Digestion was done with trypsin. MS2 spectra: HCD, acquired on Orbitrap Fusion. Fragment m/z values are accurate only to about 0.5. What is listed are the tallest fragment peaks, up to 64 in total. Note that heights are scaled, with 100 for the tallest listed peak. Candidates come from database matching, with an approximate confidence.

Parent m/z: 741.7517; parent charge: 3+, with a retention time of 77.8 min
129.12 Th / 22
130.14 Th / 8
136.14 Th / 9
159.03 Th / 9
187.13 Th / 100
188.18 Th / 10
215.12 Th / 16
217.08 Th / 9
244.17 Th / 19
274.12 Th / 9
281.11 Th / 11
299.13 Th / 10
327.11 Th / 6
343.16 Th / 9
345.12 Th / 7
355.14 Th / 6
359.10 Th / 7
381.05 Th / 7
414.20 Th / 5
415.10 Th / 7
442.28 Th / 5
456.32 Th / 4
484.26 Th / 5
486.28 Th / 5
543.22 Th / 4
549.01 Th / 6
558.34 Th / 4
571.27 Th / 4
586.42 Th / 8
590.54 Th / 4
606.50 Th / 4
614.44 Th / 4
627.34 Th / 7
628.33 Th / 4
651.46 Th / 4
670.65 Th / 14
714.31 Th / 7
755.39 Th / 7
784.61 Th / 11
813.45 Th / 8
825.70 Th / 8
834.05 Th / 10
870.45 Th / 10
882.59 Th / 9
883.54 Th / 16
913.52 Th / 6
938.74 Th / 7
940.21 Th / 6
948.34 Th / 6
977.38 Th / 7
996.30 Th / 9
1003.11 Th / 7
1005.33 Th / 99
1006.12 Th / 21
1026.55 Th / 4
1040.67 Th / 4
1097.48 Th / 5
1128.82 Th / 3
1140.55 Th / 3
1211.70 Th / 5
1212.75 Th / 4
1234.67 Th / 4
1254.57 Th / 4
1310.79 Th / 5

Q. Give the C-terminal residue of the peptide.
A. The residue is lysine (K).

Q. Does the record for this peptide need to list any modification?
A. Nope.

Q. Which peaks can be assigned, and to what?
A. {"a2": 187.13, "y18 2+": 1005.33, "y1-H2O": 129.12, "y2": 244.17, "b2": 215.12, "y18 3+": 670.65, "y13 2+": 784.61, "y14 2+": 834.05, "y7": 870.45, "y18-H2O 2+": 996.30, "y5": 627.34, "y6": 755.39, "y3": 381.05, "y16 2+": 948.34, "b9": 913.52, "y9 2+": 549.01, "y11": 1310.79, "y10": 1211.70, "y10 2+": 606.50, "y10 isotope": 1212.75}

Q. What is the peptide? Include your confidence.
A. TIGGDLVEKVDLIDKFVHPK
Confidence: 0.99
Close rivals: nothing close

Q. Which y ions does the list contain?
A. y2, y3, y5, y6, y7, y9, y10, y11, y13, y14, y16 and y18.

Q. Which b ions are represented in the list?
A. b2 and b9.

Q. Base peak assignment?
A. The identity of the m/z 187.13 peak is a2: the first 2 residues (TI), charge 1+, minus CO.

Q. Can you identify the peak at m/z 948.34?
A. The signal at m/z 948.34 corresponds to y16 2+, namely the last 16 residues (DLVEKVDLIDKFVHPK), charge 2+.